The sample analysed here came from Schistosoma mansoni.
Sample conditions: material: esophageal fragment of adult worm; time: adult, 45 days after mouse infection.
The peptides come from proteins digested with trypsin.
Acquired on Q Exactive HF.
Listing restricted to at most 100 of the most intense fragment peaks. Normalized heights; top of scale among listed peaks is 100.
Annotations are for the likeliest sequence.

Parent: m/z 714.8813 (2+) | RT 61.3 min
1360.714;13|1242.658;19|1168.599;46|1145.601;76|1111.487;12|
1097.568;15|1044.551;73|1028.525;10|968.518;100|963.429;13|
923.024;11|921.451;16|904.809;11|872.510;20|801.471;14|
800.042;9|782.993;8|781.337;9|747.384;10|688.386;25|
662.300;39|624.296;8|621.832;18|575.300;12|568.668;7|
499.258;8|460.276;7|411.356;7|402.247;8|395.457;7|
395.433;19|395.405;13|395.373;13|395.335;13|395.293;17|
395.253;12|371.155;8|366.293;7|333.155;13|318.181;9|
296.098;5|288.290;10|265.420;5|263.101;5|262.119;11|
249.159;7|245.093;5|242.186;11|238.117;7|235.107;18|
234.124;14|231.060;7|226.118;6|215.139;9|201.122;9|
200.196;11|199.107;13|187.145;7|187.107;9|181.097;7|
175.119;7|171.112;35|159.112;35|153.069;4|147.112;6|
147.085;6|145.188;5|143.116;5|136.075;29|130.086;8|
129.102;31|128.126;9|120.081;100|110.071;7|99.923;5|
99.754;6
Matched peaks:
ion	m/z
y1	147.112
y4	460.276
y5	575.300
y6	688.386
y7	801.471
y8	872.510
y10	1044.551
y11	1145.601
y12	1242.658
y12++	621.832
b2	187.107
y1-H2O	129.102
y1-NH3	130.086
y2-H2O	242.186
a2	159.112
internal PTGD	371.155
Proposed peptides:
#1 SVPTGDALLDEALK (0.99)
Mods: none; Theoretical neutral mass: 1427.7508 Da; Precursor mass error: -1.9 ppm; Intensity explained: 30%; Bond coverage: 9 of 13; Protein: Trans-golgi protein gmx33-related (G4VF21); Observed mass: 1427.748 Da